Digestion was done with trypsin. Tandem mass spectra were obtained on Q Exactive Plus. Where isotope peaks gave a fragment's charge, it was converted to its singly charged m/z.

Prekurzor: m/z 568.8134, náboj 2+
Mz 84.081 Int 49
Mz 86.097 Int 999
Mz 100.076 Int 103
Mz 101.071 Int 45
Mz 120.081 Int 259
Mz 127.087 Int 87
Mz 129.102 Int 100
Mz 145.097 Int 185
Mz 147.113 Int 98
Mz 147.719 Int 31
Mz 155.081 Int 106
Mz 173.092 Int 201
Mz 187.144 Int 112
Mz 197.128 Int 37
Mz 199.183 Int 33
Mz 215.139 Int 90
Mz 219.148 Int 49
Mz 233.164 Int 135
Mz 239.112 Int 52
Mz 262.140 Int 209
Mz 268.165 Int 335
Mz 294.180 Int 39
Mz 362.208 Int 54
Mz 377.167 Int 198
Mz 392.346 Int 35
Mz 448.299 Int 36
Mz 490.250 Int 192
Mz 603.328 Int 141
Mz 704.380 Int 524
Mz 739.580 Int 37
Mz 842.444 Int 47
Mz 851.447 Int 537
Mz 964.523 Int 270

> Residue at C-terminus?
Lysine, i.e. K.

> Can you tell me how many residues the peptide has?
The peptide has 10 residues.

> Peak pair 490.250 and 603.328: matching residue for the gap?
Observed 113.078, residue mass 113.084, matched to leucine or isoleucine (L/I).

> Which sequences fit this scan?
1. ATLFTLIDDK (0.99)

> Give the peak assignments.
84.08 [immonium K-NH3] | 86.10 [immonium L/I] | 120.08 [immonium F] | 129.10 [y1-H2O] | 145.10 [a2] | 147.11 [y1] | 155.08 [b2-H2O] | 173.09 [b2] | 187.14 [TL-CO internal] | 197.13 [TL-H2O internal] | 215.14 [TL internal] | 262.14 [y2] | 268.17 [b3-H2O] | 362.21 [TLF internal] | 377.17 [y3] | 490.25 [y4] | 603.33 [y5] | 704.38 [y6] | 851.45 [y7] | 964.52 [y8]

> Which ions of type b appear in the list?
b2.